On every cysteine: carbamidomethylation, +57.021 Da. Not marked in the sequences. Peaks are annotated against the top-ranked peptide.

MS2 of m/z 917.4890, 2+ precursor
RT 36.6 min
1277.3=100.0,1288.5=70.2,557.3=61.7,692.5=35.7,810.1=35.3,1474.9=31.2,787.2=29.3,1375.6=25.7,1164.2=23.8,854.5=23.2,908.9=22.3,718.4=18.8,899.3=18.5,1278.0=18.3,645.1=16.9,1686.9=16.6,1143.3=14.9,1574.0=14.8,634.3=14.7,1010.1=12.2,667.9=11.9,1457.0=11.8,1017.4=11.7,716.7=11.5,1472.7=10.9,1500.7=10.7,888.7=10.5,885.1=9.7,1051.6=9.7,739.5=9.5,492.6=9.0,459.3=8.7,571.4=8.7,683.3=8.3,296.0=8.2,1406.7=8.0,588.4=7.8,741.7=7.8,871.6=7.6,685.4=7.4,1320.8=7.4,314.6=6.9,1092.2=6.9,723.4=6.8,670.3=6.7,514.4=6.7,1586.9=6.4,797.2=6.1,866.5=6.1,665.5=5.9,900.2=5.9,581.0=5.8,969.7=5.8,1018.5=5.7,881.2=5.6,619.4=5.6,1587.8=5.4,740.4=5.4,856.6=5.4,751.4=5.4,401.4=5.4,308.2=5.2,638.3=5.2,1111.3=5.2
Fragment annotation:
| m/z | ion |
|---|---|
| 557.3 | y5 |
| 670.3 | y6 +I |
| 1288.5 | y12 |
| 645.1 | y12++ |
| 1375.6 | y13 +S |
| 1474.9 | y14 +V |
| 1574.0 | y15 +V |
| 1686.9 | y16 +I |
| 459.3 | b4 |
| 1277.3 | b12 |
| 723.4 | y7-H2O |
Top candidate: M[Oxidation]IVVSPYDATAIPAIEK
Estimated confidence: 0.99
Molecular formula: C83H136N18O26S
Calculated monoisotopic mass: 1832.9594 Da
Error: +2.2 ppm
Share of listed intensity explained: 38%
Cleavages seen: 7 of 16
Source protein: Ribosome-recycling factor (frr, A0A1F2PEK9)
Position in protein: 64-80
Taxon: Acetobacterium wieringae
Precursor neutral mass: 1832.963 Da
Order taken from the database: P6-A11, P13-K17

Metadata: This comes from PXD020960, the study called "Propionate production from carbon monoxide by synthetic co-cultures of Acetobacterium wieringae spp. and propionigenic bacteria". Organisms in this study: Acetobacterium wieringae and Anaerotignum neopropionicum DSM 3847. The sample: strain: Acetobacterium wieringae strain JM + Anaerotignum neopropionicum DSM 3847; material: cell pellet; treatment: carbon monoxide with 20 mM acetate; medium: basal medium with 1 mM formate, 0.1 g/L yeast extract, 20 mM acetate, CO/N2/CO2 (50:30:20) headspace; time: day 15; extract: SDS lysate, in-gel trypsin digest; fraction: gel slice 3. The protease used was trypsin. The spectra come from LTQ Orbitrap, and fragmentation was by CID. MS2 resolution: low (0.5 m/z tolerance).